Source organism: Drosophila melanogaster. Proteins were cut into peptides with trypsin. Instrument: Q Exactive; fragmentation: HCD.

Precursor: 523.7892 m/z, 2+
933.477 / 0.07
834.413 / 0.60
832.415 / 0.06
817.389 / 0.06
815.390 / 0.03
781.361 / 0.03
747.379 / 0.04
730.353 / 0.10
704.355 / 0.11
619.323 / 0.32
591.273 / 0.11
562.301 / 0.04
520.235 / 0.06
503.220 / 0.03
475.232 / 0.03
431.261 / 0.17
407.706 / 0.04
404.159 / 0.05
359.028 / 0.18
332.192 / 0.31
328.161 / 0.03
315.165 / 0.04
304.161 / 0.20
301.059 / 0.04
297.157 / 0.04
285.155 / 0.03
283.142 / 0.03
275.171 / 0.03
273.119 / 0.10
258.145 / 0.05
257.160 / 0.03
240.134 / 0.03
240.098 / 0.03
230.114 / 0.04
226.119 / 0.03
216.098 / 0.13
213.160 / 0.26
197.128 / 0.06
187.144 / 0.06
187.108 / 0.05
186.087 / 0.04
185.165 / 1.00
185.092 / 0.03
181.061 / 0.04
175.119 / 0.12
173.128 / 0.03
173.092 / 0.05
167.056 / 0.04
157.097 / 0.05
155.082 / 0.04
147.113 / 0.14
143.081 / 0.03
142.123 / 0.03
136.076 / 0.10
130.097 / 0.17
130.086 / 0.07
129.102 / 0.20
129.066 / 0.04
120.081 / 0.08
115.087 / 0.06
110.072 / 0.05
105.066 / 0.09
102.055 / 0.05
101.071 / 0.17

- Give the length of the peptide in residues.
  The peptide has 10 residues.

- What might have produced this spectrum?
  LVSQGMVGQK
Match confidence: 0.99
Other possibilities: none

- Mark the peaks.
  Imm-Q 101.071 | y1-H2O 129.102 | y1-NH3 130.086 | y1 147.113 | internal-VG 157.097 | a2 185.165 | internal-QG 186.087 | internal-VS 187.108 | b2 213.160 | internal-SQ 216.098 | y2-H2O 257.160 | y2-NH3 258.145 | internal-SQG 273.119 | y2 275.171 | internal-VGQ 285.155 | y3-NH3 315.165 | y3 332.192 | internal-SQGM 404.159 | y4 431.261 | y5 562.301 | y6 619.323 | y7-NH3 730.353 | y7 747.379 | y8-NH3 817.389 | y8 834.413 | y9 933.477

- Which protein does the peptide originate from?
  RuvB-like helicase 2 (rept, Q9V3K3), residues 37 to 46.

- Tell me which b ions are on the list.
  b2.

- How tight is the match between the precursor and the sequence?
  The mass error is +4.6 ppm, as the calculated m/z is 523.7868.

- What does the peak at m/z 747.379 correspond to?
  The ion at m/z 747.379 is y7, corresponding to the last 7 residues (QGMVGQK), charge 1+.